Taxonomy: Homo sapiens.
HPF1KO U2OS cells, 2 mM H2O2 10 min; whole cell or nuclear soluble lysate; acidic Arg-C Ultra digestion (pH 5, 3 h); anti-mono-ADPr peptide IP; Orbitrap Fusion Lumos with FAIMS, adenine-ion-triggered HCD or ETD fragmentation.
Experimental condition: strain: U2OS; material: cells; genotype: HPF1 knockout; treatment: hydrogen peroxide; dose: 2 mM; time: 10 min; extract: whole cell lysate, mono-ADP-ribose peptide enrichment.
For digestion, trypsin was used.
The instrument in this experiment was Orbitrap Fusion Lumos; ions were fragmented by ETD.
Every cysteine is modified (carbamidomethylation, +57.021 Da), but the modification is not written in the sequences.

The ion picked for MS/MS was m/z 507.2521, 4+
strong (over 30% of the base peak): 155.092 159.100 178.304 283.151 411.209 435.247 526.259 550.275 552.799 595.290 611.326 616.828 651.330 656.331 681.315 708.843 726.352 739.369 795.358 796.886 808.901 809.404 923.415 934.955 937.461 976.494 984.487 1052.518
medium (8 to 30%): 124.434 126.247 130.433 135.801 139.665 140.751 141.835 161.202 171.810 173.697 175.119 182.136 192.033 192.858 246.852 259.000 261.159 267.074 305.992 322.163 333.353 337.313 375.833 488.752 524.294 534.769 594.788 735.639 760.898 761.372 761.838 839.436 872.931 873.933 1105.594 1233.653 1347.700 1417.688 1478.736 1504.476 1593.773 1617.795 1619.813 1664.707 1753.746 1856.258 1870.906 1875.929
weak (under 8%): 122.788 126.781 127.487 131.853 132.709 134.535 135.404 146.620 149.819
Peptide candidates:
#1 HQQLSDLHKQNMDIYR | confident
Mass error: -2.8 ppm
Bonds covered: 15 of 15
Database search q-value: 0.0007
Source protein: RNA-binding protein 5 (RBM5, P52756)
Position in protein: 665-680
Taxon: Homo sapiens
What each peak is: {"c(1)": 155.092, "z(1)": 159.100, "y(1)": 175.119, "c(2)": 283.151, "z(2)": 322.163, "c(3)": 411.209, "z(3)": 435.247, "c(8)++": 488.752, "c(4)": 524.294, "z(8)++": 526.259, "z(4)": 550.275, "c(9)++": 552.799, "z(9)++": 594.788, "c(5)": 611.326, "c(10)++": 616.828, "z(10)++": 651.330, "z(5)": 681.315, "z(11)++": 708.843, "c(6)": 726.352, "c(12)++": 739.369, "z(6)": 795.358, "c(13)++": 796.886, "z(13)++": 808.901, "z(13)++ isotope": 809.404, "c(7)": 839.436, "z(14)++": 872.931, "z(7)": 923.415, "c(15)++": 934.955, "c(8)": 976.494, "z(8)+H": 1052.518, "z(11)+H": 1417.688, "z(13)+H": 1617.795}